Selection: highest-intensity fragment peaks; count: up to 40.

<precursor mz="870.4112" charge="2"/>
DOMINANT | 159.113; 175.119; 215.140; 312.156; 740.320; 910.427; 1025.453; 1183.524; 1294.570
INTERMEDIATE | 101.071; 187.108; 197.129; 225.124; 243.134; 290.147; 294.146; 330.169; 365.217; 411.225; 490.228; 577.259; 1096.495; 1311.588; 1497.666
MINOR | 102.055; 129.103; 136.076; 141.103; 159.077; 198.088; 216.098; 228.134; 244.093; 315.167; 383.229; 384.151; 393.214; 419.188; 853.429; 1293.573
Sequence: ELSVQSAN(deam)GIYSAEDR
Reliability: 0.99
Chemical formula: C72H114N20O30
Theoretical neutral mass: 1738.8010 Da
Precursor error: +3.9 ppm
Share of listed intensity explained: 89%
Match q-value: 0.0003
Stretches of unproven order: E1-L2, G9-I10
Peak annotations: imm Q 101.071; a1 102.055; imm Y 136.076; int(SA) 159.077; int(SV-CO) 159.113; y1 175.119; int(SV) 187.108; int(QS-H2O) 198.088; a2 215.140; int(QS) 216.098; b2-H2O 225.124; int(VQ) 228.134; b2 243.134; int(AN(deam)G) 244.093; y2 290.147; b3-H2O 312.156; int(SVQ) 315.167; b3 330.169; b4-H2O 411.225; y3 419.188; y4 490.228; y5 577.259; y6 740.320; y8 910.427; y9 1025.453; y10 1096.495; y11 1183.524; y12-H2O 1293.573; y12-NH3 1294.570; y12 1311.588; y14 1497.666

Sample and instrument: Experimental condition: material: cell pellet. The proteins underwent trypsin digestion. Analysis was carried out on Q Exactive.